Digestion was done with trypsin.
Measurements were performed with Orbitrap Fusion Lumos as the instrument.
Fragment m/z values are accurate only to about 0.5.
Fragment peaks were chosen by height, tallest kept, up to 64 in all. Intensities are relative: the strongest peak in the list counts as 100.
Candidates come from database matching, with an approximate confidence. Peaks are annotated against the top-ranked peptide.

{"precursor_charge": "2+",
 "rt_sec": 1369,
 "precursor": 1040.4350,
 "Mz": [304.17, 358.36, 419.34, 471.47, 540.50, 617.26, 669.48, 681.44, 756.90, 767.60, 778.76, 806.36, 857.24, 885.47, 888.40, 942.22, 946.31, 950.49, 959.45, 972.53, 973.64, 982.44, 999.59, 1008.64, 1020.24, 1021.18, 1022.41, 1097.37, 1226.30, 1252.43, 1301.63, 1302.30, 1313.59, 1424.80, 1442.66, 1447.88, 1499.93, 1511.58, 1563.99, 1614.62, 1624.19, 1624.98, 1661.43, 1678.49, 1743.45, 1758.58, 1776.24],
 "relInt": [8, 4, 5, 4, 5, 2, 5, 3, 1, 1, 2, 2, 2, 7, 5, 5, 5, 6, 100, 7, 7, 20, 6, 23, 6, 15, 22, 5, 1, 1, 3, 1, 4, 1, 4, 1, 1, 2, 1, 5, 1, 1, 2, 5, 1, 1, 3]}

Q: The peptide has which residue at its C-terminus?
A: The residue is arginine (R).

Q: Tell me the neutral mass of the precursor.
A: Evaluating 2 × (m/z − 1.00728) gives 2078.855 Da.

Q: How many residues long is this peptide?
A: 15 residues.

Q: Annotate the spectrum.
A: 304.17: y2, 419.34: y3, 681.44: y5, 1097.37: y9, 1313.59: y11, 1442.66: y12, 358.36: b1, 471.47: b2, 1511.58: y13-H3PO4, 540.50: b3-H3PO4, 669.48: b4-H3PO4, 885.47: b6-H3PO4, 972.53: b7-H3PO4, 1301.63: b10-H3PO4, 1563.99: b12-H3PO4

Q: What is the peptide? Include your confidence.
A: [TMT6plex]-QLS[Phospho]ESESSLEM[Oxidation]DDER - 98%

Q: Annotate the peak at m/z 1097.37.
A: You are looking at y9 at m/z 1097.37, which corresponds to the last 9 residues (SSLEMDDER), charge 1+.